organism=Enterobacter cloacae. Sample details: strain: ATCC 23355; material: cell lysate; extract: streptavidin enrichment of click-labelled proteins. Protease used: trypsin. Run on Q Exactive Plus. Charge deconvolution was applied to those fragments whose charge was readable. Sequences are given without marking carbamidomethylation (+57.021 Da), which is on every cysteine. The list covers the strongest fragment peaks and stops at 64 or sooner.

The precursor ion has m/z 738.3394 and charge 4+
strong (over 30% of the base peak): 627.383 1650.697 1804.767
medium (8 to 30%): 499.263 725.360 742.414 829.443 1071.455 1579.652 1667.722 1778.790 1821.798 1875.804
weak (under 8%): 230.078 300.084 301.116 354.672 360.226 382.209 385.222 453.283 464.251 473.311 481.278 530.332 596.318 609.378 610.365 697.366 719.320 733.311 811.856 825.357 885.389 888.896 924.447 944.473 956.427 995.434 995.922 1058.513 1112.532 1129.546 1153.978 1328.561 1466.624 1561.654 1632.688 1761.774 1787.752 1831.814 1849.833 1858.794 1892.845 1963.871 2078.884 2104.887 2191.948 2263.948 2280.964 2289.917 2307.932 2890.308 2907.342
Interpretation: LRDNPECADQEHNAK(+43.01)ANDSDPGLNVK
Est. probability: 0.90
Other candidates: none in contention
Modifications: carbamylation on K15 | Molecular formula: C118H188N40O47S | Calculated mass: 2949.3271 Da | Organism: Enterobacter cloacae
Ions assigned: 627.383 is y(6), 1650.697 is b(14), 1804.767 is b(15)-NH3, 1579.652 is b(13), 499.263 is b(4), 1875.804 is b(16)-NH3, 725.360 is b(6), 742.414 is y(7), 1821.798 is b(15), 829.443 is y(8), 1071.455 is b(9), 2104.887 is b(18)-NH3, 530.332 is y(5), 944.473 is y(9), 1328.561 is b(11), 382.209 is internal PGLN, 1892.845 is b(16), 481.278 is internal PGLNV, 697.366 is a(6), 360.226 is y(3), 885.389 is b(7), 1632.688 is b(14)-H2O, 1058.513 is y(10), 733.311 is b(12)++, 956.427 is b(8), 230.078 is internal DN, 995.434 is b(17)-NH3++, 1129.546 is y(11), 1561.654 is b(13)-H2O, 301.116 is internal AND, 385.222 is b(3), 1153.978 is b(20)-NH3++, 596.318 is b(5), 610.365 is y(6)-NH3, 1112.532 is y(11)-NH3, 473.311 is y(4), 354.672 is b(6)-NH3++